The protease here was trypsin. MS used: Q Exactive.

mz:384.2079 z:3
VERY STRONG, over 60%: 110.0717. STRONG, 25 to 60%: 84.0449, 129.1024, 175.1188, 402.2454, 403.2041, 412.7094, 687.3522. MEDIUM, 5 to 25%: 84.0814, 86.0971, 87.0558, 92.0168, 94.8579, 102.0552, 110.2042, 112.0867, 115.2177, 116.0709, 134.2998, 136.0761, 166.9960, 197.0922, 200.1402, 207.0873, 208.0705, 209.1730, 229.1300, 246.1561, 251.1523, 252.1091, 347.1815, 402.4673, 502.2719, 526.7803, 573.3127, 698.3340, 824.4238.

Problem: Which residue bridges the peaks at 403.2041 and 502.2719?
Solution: The difference is 99.0678, which corresponds to valine (V), residue mass 99.0684.

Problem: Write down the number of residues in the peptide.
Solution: 10 residues.

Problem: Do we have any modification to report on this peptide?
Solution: Modifications to report: none.

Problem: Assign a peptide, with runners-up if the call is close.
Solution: VNIHNAVNNR
How sure: 99%

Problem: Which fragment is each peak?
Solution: {"immonium L/I": 86.0971, "immonium N": 87.0558, "immonium H": 110.0717, "immonium R-NH3": 112.0867, "y1": 175.1188, "b2-NH3": 197.0922, "internal IH": 251.1523, "internal HN": 252.1091, "y3": 403.2041, "y7++": 412.7094, "y4": 502.2719, "y5": 573.3127, "y6": 687.3522}

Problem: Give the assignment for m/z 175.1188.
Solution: That peak, m/z 175.1188, is y1: the last residue (R), charge 1+.

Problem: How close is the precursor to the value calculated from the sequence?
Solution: +1.4 ppm, based on a calculated m/z of 384.2074.